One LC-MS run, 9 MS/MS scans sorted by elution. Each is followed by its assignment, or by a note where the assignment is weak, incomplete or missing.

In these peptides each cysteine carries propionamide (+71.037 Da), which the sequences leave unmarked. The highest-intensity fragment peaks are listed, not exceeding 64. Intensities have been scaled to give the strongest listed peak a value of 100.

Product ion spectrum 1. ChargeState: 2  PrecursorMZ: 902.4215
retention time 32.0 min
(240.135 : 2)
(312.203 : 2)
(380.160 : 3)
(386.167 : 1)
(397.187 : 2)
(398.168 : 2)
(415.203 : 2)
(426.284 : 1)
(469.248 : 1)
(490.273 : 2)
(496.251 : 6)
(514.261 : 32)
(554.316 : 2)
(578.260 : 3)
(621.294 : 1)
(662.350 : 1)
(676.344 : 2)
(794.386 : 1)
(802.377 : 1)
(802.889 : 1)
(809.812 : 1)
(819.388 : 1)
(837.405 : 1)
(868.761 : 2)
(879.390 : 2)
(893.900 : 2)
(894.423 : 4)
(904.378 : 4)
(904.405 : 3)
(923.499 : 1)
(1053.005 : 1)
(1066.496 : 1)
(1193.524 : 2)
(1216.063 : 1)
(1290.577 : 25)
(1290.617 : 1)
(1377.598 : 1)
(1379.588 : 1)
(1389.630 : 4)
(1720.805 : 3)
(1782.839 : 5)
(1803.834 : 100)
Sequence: GNDKVPGAWTEACEQK (0.90)
Annotation:
(240.135 : 2) ?
(312.203 : 2) ?
(380.160 : 3) ?
(386.167 : 1) ?
(397.187 : 2) b4-H2O
(398.168 : 2) b4-NH3
(415.203 : 2) ?
(426.284 : 1) ?
(469.248 : 1) ?
(490.273 : 2) ?
(496.251 : 6) b5-H2O
(514.261 : 32) b5
(554.316 : 2) ?
(578.260 : 3) y4
(621.294 : 1) ?
(662.350 : 1) ?
(676.344 : 2) ?
(794.386 : 1) ?
(802.377 : 1) ?
(802.889 : 1) ?
(809.812 : 1) ?
(819.388 : 1) ?
(837.405 : 1) ?
(868.761 : 2) ?
(879.390 : 2) y7
(893.900 : 2) parent-NH3^2
(894.423 : 4) ?
(904.378 : 4) ?
(904.405 : 3) ?
(923.499 : 1) ?
(1053.005 : 1) ?
(1066.496 : 1) ?
(1193.524 : 2) y10
(1216.063 : 1) ?
(1290.577 : 25) y11
(1290.617 : 1) ?
(1377.598 : 1) ?
(1379.588 : 1) ?
(1389.630 : 4) ?
(1720.805 : 3) ?
(1782.839 : 5) ?
(1803.834 : 100) parent

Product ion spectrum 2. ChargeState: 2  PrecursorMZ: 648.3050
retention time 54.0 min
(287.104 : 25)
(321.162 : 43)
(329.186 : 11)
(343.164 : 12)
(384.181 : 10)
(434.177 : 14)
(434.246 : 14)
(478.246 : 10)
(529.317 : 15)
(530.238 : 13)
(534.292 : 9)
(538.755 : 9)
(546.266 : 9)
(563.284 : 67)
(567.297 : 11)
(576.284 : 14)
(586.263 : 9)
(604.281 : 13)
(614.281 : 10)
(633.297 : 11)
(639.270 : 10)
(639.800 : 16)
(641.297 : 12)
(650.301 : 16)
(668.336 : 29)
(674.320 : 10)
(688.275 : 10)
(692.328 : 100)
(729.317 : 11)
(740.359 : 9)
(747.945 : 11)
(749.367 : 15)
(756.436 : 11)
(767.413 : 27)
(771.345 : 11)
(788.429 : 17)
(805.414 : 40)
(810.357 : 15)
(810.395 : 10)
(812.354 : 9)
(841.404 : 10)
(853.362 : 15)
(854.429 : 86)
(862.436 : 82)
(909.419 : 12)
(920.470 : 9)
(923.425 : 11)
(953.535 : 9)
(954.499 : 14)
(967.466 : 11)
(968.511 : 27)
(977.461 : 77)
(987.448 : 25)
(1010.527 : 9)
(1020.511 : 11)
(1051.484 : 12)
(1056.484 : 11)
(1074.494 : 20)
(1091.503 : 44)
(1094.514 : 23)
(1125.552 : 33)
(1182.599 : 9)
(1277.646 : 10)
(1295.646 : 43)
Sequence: GFNDGLEELCK (0.99)
Annotation:
(287.104 : 25) ?
(321.162 : 43) y2
(329.186 : 11) ?
(343.164 : 12) ?
(384.181 : 10) ?
(434.177 : 14) ?
(434.246 : 14) y3
(478.246 : 10) ?
(529.317 : 15) ?
(530.238 : 13) ?
(534.292 : 9) ?
(538.755 : 9) ?
(546.266 : 9) y9^2
(563.284 : 67) y4
(567.297 : 11) ?
(576.284 : 14) ?
(586.263 : 9) b6-H2O
(604.281 : 13) b6
(614.281 : 10) ?
(633.297 : 11) ?
(639.270 : 10) ?
(639.800 : 16) ?
(641.297 : 12) ?
(650.301 : 16) ?
(668.336 : 29) ?
(674.320 : 10) y5-H2O
(688.275 : 10) ?
(692.328 : 100) y5
(729.317 : 11) ?
(740.359 : 9) ?
(747.945 : 11) ?
(749.367 : 15) ?
(756.436 : 11) ?
(767.413 : 27) ?
(771.345 : 11) ?
(788.429 : 17) ?
(805.414 : 40) y6
(810.357 : 15) ?
(810.395 : 10) ?
(812.354 : 9) ?
(841.404 : 10) ?
(853.362 : 15) ?
(854.429 : 86) ?
(862.436 : 82) y7
(909.419 : 12) ?
(920.470 : 9) ?
(923.425 : 11) ?
(953.535 : 9) ?
(954.499 : 14) ?
(967.466 : 11) ?
(968.511 : 27) ?
(977.461 : 77) y8
(987.448 : 25) ?
(1010.527 : 9) ?
(1020.511 : 11) ?
(1051.484 : 12) ?
(1056.484 : 11) ?
(1074.494 : 20) y9-NH3
(1091.503 : 44) y9
(1094.514 : 23) ?
(1125.552 : 33) ?
(1182.599 : 9) ?
(1277.646 : 10) ?
(1295.646 : 43) ?
Looks chimeric with: GIDGVSVTSFSAR, charge 2, m/z 648.34; its peaks: b4 (343.16), y6 (668.34), y10 (1010.53), y11 (1125.55)

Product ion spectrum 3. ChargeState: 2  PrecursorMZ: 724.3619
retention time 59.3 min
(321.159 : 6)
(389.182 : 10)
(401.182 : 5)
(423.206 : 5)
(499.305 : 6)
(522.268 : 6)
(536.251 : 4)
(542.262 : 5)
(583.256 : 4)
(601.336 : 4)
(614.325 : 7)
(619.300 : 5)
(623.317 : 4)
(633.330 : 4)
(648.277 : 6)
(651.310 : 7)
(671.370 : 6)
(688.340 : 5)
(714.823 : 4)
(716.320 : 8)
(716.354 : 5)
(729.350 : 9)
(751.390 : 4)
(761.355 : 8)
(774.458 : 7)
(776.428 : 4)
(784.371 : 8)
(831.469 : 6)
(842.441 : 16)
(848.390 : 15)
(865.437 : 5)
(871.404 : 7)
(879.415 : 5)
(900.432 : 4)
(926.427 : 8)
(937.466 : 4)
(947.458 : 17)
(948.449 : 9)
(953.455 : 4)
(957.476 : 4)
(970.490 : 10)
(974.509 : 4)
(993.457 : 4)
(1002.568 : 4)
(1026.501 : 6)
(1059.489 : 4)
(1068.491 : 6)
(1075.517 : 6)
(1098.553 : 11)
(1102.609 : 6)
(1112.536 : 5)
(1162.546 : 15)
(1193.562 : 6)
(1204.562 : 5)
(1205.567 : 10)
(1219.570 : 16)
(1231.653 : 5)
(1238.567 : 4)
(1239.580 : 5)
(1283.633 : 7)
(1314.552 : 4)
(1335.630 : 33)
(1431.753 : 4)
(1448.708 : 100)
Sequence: DLGHVETIFDCK (0.90)
Annotation:
(321.159 : 6) y2
(389.182 : 10) ?
(401.182 : 5) ?
(423.206 : 5) b4
(499.305 : 6) ?
(522.268 : 6) b5
(536.251 : 4) ?
(542.262 : 5) ?
(583.256 : 4) y4
(601.336 : 4) ?
(614.325 : 7) ?
(619.300 : 5) ?
(623.317 : 4) a6
(633.330 : 4) ?
(648.277 : 6) ?
(651.310 : 7) b6
(671.370 : 6) ?
(688.340 : 5) ?
(714.823 : 4) ?
(716.320 : 8) ?
(716.354 : 5) ?
(729.350 : 9) ?
(751.390 : 4) ?
(761.355 : 8) ?
(774.458 : 7) ?
(776.428 : 4) ?
(784.371 : 8) ?
(831.469 : 6) ?
(842.441 : 16) ?
(848.390 : 15) ?
(865.437 : 5) b8
(871.404 : 7) ?
(879.415 : 5) ?
(900.432 : 4) ?
(926.427 : 8) y7
(937.466 : 4) ?
(947.458 : 17) ?
(948.449 : 9) ?
(953.455 : 4) ?
(957.476 : 4) ?
(970.490 : 10) ?
(974.509 : 4) ?
(993.457 : 4) ?
(1002.568 : 4) ?
(1026.501 : 6) ?
(1059.489 : 4) ?
(1068.491 : 6) ?
(1075.517 : 6) ?
(1098.553 : 11) ?
(1102.609 : 6) ?
(1112.536 : 5) ?
(1162.546 : 15) y9
(1193.562 : 6) ?
(1204.562 : 5) ?
(1205.567 : 10) ?
(1219.570 : 16) y10
(1231.653 : 5) ?
(1238.567 : 4) ?
(1239.580 : 5) ?
(1283.633 : 7) ?
(1314.552 : 4) ?
(1335.630 : 33) ?
(1431.753 : 4) ?
(1448.708 : 100) ?

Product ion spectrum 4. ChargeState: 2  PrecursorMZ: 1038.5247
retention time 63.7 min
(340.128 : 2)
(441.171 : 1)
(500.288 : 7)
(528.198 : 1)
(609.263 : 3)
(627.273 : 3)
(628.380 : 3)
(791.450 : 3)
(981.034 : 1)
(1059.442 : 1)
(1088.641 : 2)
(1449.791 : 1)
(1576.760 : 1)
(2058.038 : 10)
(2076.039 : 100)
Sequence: DSHTSVTMEALLYKPIDR (0.99)
Annotation:
(340.128 : 2) b3
(441.171 : 1) b4
(500.288 : 7) y4
(528.198 : 1) b5
(609.263 : 3) b6-H2O
(627.273 : 3) b6
(628.380 : 3) y5
(791.450 : 3) y6
(981.034 : 1) ?
(1059.442 : 1) b10
(1088.641 : 2) y9
(1449.791 : 1) y12
(1576.760 : 1) b14
(2058.038 : 10) ?
(2076.039 : 100) parent

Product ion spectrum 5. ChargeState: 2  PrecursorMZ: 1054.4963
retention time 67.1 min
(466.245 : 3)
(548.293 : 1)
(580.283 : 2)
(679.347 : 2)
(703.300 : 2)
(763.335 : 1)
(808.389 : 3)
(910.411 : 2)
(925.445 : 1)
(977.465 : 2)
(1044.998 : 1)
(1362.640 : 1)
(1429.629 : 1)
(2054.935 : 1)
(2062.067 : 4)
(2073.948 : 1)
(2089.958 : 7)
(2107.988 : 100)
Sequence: THNLNVEYNIFEGVECR (0.90)
Annotation:
(466.245 : 3) b4
(548.293 : 1) ?
(580.283 : 2) b5
(679.347 : 2) b6
(703.300 : 2) ?
(763.335 : 1) y6
(808.389 : 3) b7
(910.411 : 2) y7
(925.445 : 1) ?
(977.465 : 2) ?
(1044.998 : 1) ?
(1362.640 : 1) ?
(1429.629 : 1) y11
(2054.935 : 1) ?
(2062.067 : 4) ?
(2073.948 : 1) ?
(2089.958 : 7) ?
(2107.988 : 100) ?

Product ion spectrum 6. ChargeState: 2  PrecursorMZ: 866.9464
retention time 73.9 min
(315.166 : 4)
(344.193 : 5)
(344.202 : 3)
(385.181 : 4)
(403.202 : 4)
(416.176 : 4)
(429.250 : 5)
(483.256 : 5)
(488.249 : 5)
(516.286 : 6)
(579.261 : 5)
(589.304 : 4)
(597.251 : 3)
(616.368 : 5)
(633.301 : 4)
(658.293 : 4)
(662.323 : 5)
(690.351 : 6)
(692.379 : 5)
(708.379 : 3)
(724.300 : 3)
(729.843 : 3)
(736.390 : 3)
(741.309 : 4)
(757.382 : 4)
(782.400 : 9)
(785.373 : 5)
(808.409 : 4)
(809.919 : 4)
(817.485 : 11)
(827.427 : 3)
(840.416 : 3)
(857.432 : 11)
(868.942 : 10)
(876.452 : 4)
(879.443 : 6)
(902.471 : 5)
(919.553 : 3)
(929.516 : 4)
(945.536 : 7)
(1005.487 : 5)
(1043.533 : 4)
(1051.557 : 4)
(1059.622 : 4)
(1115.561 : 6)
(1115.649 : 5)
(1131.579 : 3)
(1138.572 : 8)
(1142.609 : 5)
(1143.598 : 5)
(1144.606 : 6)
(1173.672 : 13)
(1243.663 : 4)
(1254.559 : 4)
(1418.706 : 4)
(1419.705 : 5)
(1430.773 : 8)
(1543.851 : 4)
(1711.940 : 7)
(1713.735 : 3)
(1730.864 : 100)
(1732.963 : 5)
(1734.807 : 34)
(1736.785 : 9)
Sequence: NTVSVNLELTAEEWK (0.90)
Annotation:
(315.166 : 4) b3
(344.193 : 5) ?
(344.202 : 3) ?
(385.181 : 4) ?
(403.202 : 4) ?
(416.176 : 4) ?
(429.250 : 5) ?
(483.256 : 5) b5-H2O
(488.249 : 5) ?
(516.286 : 6) ?
(579.261 : 5) ?
(589.304 : 4) ?
(597.251 : 3) ?
(616.368 : 5) ?
(633.301 : 4) ?
(658.293 : 4) ?
(662.323 : 5) y5
(690.351 : 6) ?
(692.379 : 5) ?
(708.379 : 3) ?
(724.300 : 3) ?
(729.843 : 3) ?
(736.390 : 3) ?
(741.309 : 4) ?
(757.382 : 4) ?
(782.400 : 9) ?
(785.373 : 5) ?
(808.409 : 4) ?
(809.919 : 4) y14^2
(817.485 : 11) ?
(827.427 : 3) ?
(840.416 : 3) b8-NH3
(857.432 : 11) b8
(868.942 : 10) ?
(876.452 : 4) y7
(879.443 : 6) ?
(902.471 : 5) ?
(919.553 : 3) ?
(929.516 : 4) ?
(945.536 : 7) ?
(1005.487 : 5) y8
(1043.533 : 4) ?
(1051.557 : 4) ?
(1059.622 : 4) ?
(1115.561 : 6) ?
(1115.649 : 5) ?
(1131.579 : 3) ?
(1138.572 : 8) ?
(1142.609 : 5) b11
(1143.598 : 5) ?
(1144.606 : 6) ?
(1173.672 : 13) ?
(1243.663 : 4) ?
(1254.559 : 4) ?
(1418.706 : 4) y12
(1419.705 : 5) y12 13C
(1430.773 : 8) ?
(1543.851 : 4) ?
(1711.940 : 7) ?
(1713.735 : 3) ?
(1730.864 : 100) ?
(1732.963 : 5) ?
(1734.807 : 34) ?
(1736.785 : 9) ?

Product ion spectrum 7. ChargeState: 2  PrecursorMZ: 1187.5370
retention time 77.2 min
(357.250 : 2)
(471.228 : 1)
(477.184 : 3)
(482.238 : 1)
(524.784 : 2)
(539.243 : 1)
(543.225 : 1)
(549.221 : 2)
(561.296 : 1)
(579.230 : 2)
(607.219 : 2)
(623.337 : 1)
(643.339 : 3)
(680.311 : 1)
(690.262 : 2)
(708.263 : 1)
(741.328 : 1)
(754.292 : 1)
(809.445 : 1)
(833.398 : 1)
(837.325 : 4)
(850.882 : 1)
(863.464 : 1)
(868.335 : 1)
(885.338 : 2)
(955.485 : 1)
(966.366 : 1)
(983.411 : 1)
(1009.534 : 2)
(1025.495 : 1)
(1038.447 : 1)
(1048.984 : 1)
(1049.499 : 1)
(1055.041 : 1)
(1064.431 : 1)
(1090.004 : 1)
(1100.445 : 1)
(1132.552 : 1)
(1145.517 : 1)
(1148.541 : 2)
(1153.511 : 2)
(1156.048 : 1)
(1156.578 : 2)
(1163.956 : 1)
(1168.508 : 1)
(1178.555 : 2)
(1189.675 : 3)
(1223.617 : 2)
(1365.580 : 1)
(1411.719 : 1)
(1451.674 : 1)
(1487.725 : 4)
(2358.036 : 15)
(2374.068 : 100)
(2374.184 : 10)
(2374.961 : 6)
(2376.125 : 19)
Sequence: M[Oxidation]QEAMTQEVSDVFSDTTTPIK (0.50); else MQEAM[Oxidation]TQEVSDVFSDTTTPIK (0.40)
Positional isomers that this scan does not fully resolve.
Annotation, assuming the first:
(357.250 : 2) y3
(471.228 : 1) ?
(477.184 : 3) ?
(482.238 : 1) ?
(524.784 : 2) ?
(539.243 : 1) ?
(543.225 : 1) b5-CH4SO
(549.221 : 2) ?
(561.296 : 1) ?
(579.230 : 2) a5
(607.219 : 2) b5
(623.337 : 1) ?
(643.339 : 3) ?
(680.311 : 1) ?
(690.262 : 2) b6-H2O
(708.263 : 1) b6
(741.328 : 1) ?
(754.292 : 1) ?
(809.445 : 1) ?
(833.398 : 1) ?
(837.325 : 4) ?
(850.882 : 1) ?
(863.464 : 1) ?
(868.335 : 1) ?
(885.338 : 2) ?
(955.485 : 1) ?
(966.366 : 1) ?
(983.411 : 1) ?
(1009.534 : 2) y9
(1025.495 : 1) ?
(1038.447 : 1) ?
(1048.984 : 1) ?
(1049.499 : 1) ?
(1055.041 : 1) ?
(1064.431 : 1) b9
(1090.004 : 1) ?
(1100.445 : 1) ?
(1132.552 : 1) ?
(1145.517 : 1) ?
(1148.541 : 2) ?
(1153.511 : 2) ?
(1156.048 : 1) ?
(1156.578 : 2) ?
(1163.956 : 1) ?
(1168.508 : 1) ?
(1178.555 : 2) parent-H2O^2
(1189.675 : 3) ?
(1223.617 : 2) y11
(1365.580 : 1) b12
(1411.719 : 1) ?
(1451.674 : 1) ?
(1487.725 : 4) ?
(2358.036 : 15) ?
(2374.068 : 100) parent
(2374.184 : 10) ?
(2374.961 : 6) ?
(2376.125 : 19) ?

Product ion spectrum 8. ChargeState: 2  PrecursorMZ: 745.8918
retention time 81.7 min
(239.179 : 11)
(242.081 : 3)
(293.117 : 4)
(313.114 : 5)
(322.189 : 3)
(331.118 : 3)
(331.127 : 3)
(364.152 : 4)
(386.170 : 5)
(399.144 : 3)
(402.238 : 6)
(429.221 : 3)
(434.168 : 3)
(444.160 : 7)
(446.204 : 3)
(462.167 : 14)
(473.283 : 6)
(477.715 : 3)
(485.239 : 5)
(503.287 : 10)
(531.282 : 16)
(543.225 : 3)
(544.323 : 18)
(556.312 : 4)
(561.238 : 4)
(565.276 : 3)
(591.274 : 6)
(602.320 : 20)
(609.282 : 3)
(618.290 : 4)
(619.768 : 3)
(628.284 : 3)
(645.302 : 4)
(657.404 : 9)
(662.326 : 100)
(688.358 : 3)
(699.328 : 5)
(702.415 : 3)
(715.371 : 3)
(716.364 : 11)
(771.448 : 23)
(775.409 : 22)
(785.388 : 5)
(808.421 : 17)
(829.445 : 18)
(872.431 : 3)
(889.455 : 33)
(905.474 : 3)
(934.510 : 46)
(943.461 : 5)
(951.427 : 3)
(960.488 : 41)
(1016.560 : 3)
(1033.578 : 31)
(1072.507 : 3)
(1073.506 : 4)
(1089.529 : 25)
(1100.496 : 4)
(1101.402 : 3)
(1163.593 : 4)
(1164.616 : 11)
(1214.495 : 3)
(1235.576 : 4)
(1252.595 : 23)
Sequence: TLCDVILMVQER (0.85); else other (0.15)
Annotation:
(239.179 : 11) ?
(242.081 : 3) ?
(293.117 : 4) ?
(313.114 : 5) ?
(322.189 : 3) ?
(331.118 : 3) ?
(331.127 : 3) ?
(364.152 : 4) ?
(386.170 : 5) ?
(399.144 : 3) ?
(402.238 : 6) ?
(429.221 : 3) ?
(434.168 : 3) ?
(444.160 : 7) ?
(446.204 : 3) ?
(462.167 : 14) ?
(473.283 : 6) ?
(477.715 : 3) ?
(485.239 : 5) ?
(503.287 : 10) ?
(531.282 : 16) y4
(543.225 : 3) ?
(544.323 : 18) ?
(556.312 : 4) ?
(561.238 : 4) ?
(565.276 : 3) ?
(591.274 : 6) ?
(602.320 : 20) ?
(609.282 : 3) ?
(618.290 : 4) ?
(619.768 : 3) ?
(628.284 : 3) ?
(645.302 : 4) y5-NH3
(657.404 : 9) ?
(662.326 : 100) y5
(688.358 : 3) ?
(699.328 : 5) ?
(702.415 : 3) ?
(715.371 : 3) ?
(716.364 : 11) b6
(771.448 : 23) ?
(775.409 : 22) y6
(785.388 : 5) ?
(808.421 : 17) ?
(829.445 : 18) b7
(872.431 : 3) ?
(889.455 : 33) ?
(905.474 : 3) ?
(934.510 : 46) ?
(943.461 : 5) ?
(951.427 : 3) ?
(960.488 : 41) b8
(1016.560 : 3) ?
(1033.578 : 31) ?
(1072.507 : 3) ?
(1073.506 : 4) ?
(1089.529 : 25) ?
(1100.496 : 4) ?
(1101.402 : 3) ?
(1163.593 : 4) ?
(1164.616 : 11) ?
(1214.495 : 3) ?
(1235.576 : 4) ?
(1252.595 : 23) ?

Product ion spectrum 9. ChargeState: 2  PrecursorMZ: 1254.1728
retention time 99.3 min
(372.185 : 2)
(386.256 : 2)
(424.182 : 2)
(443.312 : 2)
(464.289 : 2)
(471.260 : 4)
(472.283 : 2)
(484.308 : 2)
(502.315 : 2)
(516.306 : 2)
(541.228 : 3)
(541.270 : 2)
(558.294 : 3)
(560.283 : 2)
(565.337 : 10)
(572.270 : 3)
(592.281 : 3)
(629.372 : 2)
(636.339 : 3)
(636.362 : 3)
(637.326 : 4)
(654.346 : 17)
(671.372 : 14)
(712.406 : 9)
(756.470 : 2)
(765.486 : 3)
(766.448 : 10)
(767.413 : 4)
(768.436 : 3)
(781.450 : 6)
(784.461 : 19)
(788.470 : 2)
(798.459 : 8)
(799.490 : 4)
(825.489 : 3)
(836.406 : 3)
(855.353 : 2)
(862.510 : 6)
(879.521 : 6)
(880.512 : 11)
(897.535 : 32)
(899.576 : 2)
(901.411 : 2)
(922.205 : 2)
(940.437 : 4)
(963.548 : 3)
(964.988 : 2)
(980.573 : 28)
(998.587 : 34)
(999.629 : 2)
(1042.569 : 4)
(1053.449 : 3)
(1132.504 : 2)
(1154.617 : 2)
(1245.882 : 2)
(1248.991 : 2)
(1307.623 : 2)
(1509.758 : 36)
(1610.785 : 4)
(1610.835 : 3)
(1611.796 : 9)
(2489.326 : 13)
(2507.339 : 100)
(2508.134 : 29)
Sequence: VTNVGSLLLTPQENESLFTFLGK (0.90)
Annotation:
(372.185 : 2) ?
(386.256 : 2) ?
(424.182 : 2) ?
(443.312 : 2) ?
(464.289 : 2) y4
(471.260 : 4) b5
(472.283 : 2) ?
(484.308 : 2) ?
(502.315 : 2) ?
(516.306 : 2) ?
(541.228 : 3) ?
(541.270 : 2) b6-NH3
(558.294 : 3) b6
(560.283 : 2) ?
(565.337 : 10) y5
(572.270 : 3) ?
(592.281 : 3) ?
(629.372 : 2) ?
(636.339 : 3) ?
(636.362 : 3) ?
(637.326 : 4) ?
(654.346 : 17) b7-NH3
(671.372 : 14) b7
(712.406 : 9) y6
(756.470 : 2) ?
(765.486 : 3) ?
(766.448 : 10) b8-H2O
(767.413 : 4) ?
(768.436 : 3) ?
(781.450 : 6) ?
(784.461 : 19) b8
(788.470 : 2) ?
(798.459 : 8) ?
(799.490 : 4) ?
(825.489 : 3) y7
(836.406 : 3) ?
(855.353 : 2) ?
(862.510 : 6) ?
(879.521 : 6) b9-H2O
(880.512 : 11) b9-NH3
(897.535 : 32) b9
(899.576 : 2) ?
(901.411 : 2) ?
(922.205 : 2) ?
(940.437 : 4) ?
(963.548 : 3) ?
(964.988 : 2) ?
(980.573 : 28) b10-H2O
(998.587 : 34) b10
(999.629 : 2) ?
(1042.569 : 4) ?
(1053.449 : 3) ?
(1132.504 : 2) ?
(1154.617 : 2) ?
(1245.882 : 2) ?
(1248.991 : 2) ?
(1307.623 : 2) ?
(1509.758 : 36) y13
(1610.785 : 4) y14
(1610.835 : 3) ?
(1611.796 : 9) ?
(2489.326 : 13) ?
(2507.339 : 100) parent
(2508.134 : 29) ?

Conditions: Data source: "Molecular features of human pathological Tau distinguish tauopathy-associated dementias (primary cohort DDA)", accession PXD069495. The analysed material came from Homo sapiens. Sample details: material: cerebral cortex; clinical group: chronic traumatic encephalopathy; extract: sarkosyl-insoluble fraction. Proteins were digested with trypsin. Instrument: timsTOF Pro.